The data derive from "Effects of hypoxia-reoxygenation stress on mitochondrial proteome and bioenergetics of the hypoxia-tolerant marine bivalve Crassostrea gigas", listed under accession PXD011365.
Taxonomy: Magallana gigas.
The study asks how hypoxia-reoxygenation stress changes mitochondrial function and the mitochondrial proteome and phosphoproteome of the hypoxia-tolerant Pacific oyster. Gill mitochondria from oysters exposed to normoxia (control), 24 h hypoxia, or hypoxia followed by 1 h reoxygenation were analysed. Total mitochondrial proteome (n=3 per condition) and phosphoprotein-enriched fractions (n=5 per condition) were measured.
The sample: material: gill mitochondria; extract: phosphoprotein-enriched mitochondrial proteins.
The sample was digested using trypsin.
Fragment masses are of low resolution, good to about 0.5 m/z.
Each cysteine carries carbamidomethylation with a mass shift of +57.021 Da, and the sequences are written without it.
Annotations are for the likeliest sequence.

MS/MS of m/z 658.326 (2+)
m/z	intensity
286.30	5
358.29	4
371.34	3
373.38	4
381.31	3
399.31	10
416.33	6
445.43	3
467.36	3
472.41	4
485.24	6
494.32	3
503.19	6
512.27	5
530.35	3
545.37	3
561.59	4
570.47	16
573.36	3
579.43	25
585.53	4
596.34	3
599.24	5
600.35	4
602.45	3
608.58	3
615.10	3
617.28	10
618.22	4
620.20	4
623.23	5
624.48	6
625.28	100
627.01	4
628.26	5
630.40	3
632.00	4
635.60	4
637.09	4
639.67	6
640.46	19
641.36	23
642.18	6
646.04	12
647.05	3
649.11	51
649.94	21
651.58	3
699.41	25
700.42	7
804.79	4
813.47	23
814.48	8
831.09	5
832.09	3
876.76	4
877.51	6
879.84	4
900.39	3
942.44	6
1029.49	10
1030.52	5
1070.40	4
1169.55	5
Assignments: y4 (416.33); y5 (545.37); y6 (602.45); y7 (699.41); y8 (813.47); y9 (942.44); y10 (1029.49); y11++ (579.43); b5 (503.19); b6 (617.28); b9 (900.39); b11 (1070.40); b12 (1169.55); y4-NH3 (399.31); y11-H2O++ (570.47); b5-H2O (485.24); b6-H2O (599.24); p-H2O++ (649.11); b6 M+1 (618.22); y7 M+1 (700.42); y8 M+1 (814.48); y10 M+1 (1030.52)
Call: SAQSENPGEGIVK, 99%
Chemical formula: C54H90N16O22
Calculated mass: 1314.6416 Da
Explained intensity: 43%
Backbone bonds with an ion: 10 of 12
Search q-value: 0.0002
Precursor neutral mass: 1314.637 Da
Order not fixed by the main ion series: S1-A2, G10-I11